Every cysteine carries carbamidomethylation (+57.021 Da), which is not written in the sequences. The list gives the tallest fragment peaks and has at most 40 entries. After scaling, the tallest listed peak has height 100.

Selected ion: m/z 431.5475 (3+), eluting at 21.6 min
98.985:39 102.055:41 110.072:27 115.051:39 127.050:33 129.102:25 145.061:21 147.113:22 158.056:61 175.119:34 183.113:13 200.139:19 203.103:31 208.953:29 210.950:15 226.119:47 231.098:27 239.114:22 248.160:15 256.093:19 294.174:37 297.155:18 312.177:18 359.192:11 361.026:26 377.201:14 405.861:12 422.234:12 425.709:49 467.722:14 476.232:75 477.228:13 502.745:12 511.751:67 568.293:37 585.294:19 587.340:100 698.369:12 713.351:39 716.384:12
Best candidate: [Carbamyl]-NLATHQCLHR
Confidence: near certain, 99%
Theoretical neutral mass: 1291.6204 Da | Precursor error: +0.2 ppm | Intensity explained: 38% | Bond coverage: 8 of 9 | Protein match: Zinc finger protein 467 (ZNF467, Q7Z7K2) | Location: 369-378 | Protein's organism: Homo sapiens | Neutral mass: 1291.621 Da | Residues the ladder does not order: C7-L8
Fragment ions:
| m/z | ion |
|---|---|
| 175.119 | y1 |
| 312.177 | y2 |
| 585.294 | y4 |
| 713.351 | y5 |
| 425.709 | y6(2+) |
| 476.232 | y7(2+) |
| 511.751 | y8(2+) |
| 568.293 | y9(2+) |
| 158.056 | b1 |
| 467.722 | y7-NH3(2+) |
| 502.745 | y8-H2O(2+) |
| 110.072 | immonium H |

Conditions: Sample source (organism): Homo sapiens. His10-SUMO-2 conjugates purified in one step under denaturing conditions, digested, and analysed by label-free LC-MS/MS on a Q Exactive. The sample: strain: U2OS; treatment: untreated; time: 0 h; extract: His10-SUMO-2 conjugate purification (denaturing). Digestion: trypsin. Fragmentation used: HCD.